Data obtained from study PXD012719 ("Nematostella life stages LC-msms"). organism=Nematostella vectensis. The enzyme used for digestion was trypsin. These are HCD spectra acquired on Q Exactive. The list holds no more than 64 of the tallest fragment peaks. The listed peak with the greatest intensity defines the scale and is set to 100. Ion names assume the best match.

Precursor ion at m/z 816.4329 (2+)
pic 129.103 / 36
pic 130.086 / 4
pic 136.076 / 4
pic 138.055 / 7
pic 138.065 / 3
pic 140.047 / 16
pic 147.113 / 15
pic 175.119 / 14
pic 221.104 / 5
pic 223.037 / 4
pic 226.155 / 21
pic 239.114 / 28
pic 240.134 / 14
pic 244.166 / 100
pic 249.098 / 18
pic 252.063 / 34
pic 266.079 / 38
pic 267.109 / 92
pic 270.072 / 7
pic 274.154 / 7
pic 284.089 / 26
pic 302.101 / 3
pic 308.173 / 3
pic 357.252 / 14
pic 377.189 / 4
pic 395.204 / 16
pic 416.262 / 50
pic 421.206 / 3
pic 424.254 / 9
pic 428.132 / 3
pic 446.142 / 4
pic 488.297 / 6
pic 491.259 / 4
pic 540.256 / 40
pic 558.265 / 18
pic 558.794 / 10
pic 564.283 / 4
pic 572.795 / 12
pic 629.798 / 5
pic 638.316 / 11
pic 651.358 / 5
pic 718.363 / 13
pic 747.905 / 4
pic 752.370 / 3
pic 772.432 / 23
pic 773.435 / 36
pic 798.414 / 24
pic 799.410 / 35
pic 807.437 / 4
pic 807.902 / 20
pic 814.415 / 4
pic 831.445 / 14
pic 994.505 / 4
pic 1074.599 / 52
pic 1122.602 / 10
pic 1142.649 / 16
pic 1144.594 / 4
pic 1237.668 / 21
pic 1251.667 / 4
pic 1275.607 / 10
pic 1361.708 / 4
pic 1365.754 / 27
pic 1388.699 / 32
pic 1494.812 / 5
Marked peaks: 147.11 -> y1 +K, 244.17 -> y2 +P, 357.25 -> y3 +L, 488.30 -> y4 +M, 651.36 -> y5 +Y, 1074.60 -> y9, 1237.67 -> y10 +Y, 1365.75 -> y11 +K, 1494.81 -> y12 +E, 747.91 -> y12²⁺, 267.11 -> b2 +HE, 395.20 -> b3 +K, 558.27 -> b4 +Y, 491.26 -> b8²⁺, 1144.59 -> b9 +Y, 572.80 -> b9²⁺, 1275.61 -> b10 +M, 638.32 -> b10²⁺, 1388.70 -> b11 +L, 129.10 -> y1-H2O, 130.09 -> y1-NH3, 226.16 -> y2-H2O, 249.10 -> b2-H2O, 377.19 -> b3-H2O, 540.26 -> b4-H2O, 564.28 -> b9-NH3²⁺, 629.80 -> b10-NH3²⁺, 239.11 -> a2, 807.44 -> prec-H2O²⁺, 421.21 -> EKY internal, 424.25 -> PLNV internal, 718.36 -> PLNVYM internal, 136.08 -> immonium Y
What it could be:
1) HEKYPLNVYMLPK (99%)
Elemental formula: C77H118N18O19S | Precursor mass error: -1.8 ppm | Explained intensity: 59% | Cleavages seen: 9 of 12 | Protein's organism: Nematostella vectensis | Neutral mass: 1630.851 Da | Stretches of unproven order: P5-V8